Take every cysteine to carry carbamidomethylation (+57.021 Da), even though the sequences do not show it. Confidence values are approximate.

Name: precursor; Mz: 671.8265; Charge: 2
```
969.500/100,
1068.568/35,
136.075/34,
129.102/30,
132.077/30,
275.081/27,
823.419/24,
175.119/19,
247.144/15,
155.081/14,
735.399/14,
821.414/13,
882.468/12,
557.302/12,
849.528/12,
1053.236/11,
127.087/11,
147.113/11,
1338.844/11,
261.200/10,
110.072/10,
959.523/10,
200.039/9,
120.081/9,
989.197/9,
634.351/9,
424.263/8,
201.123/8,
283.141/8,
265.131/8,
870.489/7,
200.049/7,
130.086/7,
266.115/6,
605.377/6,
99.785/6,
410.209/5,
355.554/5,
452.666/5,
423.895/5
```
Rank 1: NCVSFTTTVSAR (confidence 99%)
Modifications: only the fixed ones | Chemical formula: C55H91N17O20S | Precursor mass error: +2.8 ppm | Neutral mass: 1341.638 Da
Annotated peaks: 175.119 [y1]; 634.351 [y6]; 735.399 [y7]; 882.468 [y8]; 969.500 [y9]; 1068.568 [y10]; 275.081 [b2]; 120.081 [imm(F)]

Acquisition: Organism of origin: Schistosoma mansoni. Sample details: material: esophageal fragment; time: adult, 45 days after mouse infection. Digestion was done with trypsin.